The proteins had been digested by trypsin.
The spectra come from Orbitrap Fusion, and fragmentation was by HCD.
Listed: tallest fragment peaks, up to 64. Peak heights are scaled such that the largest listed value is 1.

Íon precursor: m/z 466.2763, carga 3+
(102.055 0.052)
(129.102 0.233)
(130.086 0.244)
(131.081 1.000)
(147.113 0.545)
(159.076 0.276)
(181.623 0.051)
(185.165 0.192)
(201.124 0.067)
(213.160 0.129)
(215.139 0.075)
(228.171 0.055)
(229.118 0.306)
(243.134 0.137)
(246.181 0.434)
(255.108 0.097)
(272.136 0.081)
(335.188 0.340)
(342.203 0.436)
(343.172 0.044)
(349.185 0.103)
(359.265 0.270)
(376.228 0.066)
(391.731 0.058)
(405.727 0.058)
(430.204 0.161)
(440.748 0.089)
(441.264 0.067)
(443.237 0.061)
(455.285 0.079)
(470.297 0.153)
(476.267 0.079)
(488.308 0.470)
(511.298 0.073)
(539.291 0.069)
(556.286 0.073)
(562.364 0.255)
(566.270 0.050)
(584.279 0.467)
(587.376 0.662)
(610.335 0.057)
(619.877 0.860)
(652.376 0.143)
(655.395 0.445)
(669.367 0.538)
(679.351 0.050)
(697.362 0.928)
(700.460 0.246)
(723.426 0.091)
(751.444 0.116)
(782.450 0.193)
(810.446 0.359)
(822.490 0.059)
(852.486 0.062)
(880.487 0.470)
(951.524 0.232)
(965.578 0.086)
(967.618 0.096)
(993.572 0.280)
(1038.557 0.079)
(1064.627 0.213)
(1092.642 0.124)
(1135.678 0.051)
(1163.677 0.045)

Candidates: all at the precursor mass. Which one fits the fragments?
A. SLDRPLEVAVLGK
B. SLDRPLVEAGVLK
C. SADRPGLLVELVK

Choose C, SADRPGLLVELVK.

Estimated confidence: near certain, 99%
Peak labels: imm(E) = 102.055, y1-18 = 129.102, y1-17 = 130.086, a2 = 131.081, y1 = 147.113, b2 = 159.076, int LV-28 = 185.165, int VE-28 = 201.124, int LV = 213.160, int EL-28 = 215.139, y2-18 = 228.171, int VE = 229.118, int EL = 243.134, y2 = 246.181, int DR = 272.136, int LVE = 342.203, int ADR = 343.172, b7^2 = 349.185, y3 = 359.265, b8^2 = 405.727, b4 = 430.204, int LLVE = 455.285, y4-18 = 470.297, y4 = 488.308, a6 = 556.286, y10^2 = 562.364, b6-18 = 566.270, b6 = 584.279, y5 = 587.376, y11^2 = 619.877, y12^2 = 655.395, a7 = 669.367, b7-18 = 679.351, b7 = 697.362, y6 = 700.460, a8 = 782.450, b8 = 810.446, y9 = 967.618, b10 = 1038.557